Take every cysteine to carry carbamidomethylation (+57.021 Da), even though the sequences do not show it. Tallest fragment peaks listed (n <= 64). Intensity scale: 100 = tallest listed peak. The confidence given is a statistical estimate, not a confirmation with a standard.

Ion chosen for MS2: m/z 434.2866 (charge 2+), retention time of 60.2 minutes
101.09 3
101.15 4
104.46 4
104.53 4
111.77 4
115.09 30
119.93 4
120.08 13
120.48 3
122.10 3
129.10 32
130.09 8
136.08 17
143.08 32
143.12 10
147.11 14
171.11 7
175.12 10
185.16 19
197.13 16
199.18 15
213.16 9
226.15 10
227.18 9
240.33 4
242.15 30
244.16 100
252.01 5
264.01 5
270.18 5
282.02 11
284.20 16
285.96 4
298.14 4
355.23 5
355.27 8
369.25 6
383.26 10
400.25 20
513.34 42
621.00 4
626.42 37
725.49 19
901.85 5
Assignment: AAVLLGVPK
Certainty: secure
Modified residues: none
Chemical formula: C41H74N10O10
Calculated mass: 866.5589 Da
Error: -0.3 ppm
Share of listed intensity explained: 80%
Bonds covered: 6 of 8
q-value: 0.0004
Measured neutral mass: 866.559 Da
Residues the ladder does not order: G6-V7
Marked peaks:
- 115.09: a2
- 129.10: y1-H2O
- 130.09: y1-NH3
- 143.08: b2
- 143.12: internal AV-CO
- 147.11: y1
- 171.11: internal AV
- 185.16: internal VL-CO
- 197.13: internal VP
- 199.18: internal LL-CO
- 213.16: internal VL
- 226.15: y2-H2O
- 227.18: internal LL
- 242.15: b3
- 244.16: y2
- 270.18: internal LGV
- 284.20: internal AVL
- 355.23: b4
- 383.26: internal VLLG
- 400.25: y4
- 513.34: y5
- 626.42: y6
- 725.49: y7

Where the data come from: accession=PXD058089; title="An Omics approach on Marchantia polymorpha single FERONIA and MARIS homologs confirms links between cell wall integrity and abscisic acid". Sample organism: Marchantia polymorpha. Recorded for this sample: run type: fraction series; material: thallus with rhizoids; pooled conditions: Tak-1, Tak-2, Mpfer-1, Mpmri-1; extract: strong cation exchange fractionation; fraction: SCX fraction 5. Enzyme used for proteolysis: trypsin. Instrument used: Q Exactive Plus. Fragmentation used: HCD.